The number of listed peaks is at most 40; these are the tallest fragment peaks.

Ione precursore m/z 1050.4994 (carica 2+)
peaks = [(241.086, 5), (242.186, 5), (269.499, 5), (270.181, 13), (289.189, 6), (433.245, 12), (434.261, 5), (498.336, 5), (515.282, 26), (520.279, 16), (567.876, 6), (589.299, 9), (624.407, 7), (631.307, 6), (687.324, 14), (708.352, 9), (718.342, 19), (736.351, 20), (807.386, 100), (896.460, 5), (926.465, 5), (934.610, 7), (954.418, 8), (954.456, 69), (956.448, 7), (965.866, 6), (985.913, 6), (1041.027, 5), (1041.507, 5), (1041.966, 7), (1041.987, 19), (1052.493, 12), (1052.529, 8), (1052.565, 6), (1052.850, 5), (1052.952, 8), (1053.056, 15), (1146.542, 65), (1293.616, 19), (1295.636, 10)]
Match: (+57.02)-VLYSSEAFPTNFGDPEAAK (likely, 75%)
Precursor neutral mass: 2098.984 Da
Peaks accounted for:
  807.386 b7
  954.456 b8
  1146.542 y11
  515.282 y5
  736.351 b6
  1293.616 y12
  718.342 b6-H2O
  1041.987 p-NH3 2+
  520.279 b4
  687.324 y7
  270.181 b2
  433.245 b3
  589.299 b5-H2O
  708.352 a6
  289.189 y3
  926.465 a8
  242.186 a2

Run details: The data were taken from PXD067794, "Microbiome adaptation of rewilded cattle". Species: Bos taurus. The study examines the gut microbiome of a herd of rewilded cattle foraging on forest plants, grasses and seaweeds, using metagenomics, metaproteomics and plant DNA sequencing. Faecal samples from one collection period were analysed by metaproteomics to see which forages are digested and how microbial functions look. Experimental condition: material: feces; setting: rewilded free-ranging herd, forest and coastal foraging; extract: microbial cell protein, in-gel tryptic digest. The proteins had been digested by trypsin. Instrument: timsTOF Pro.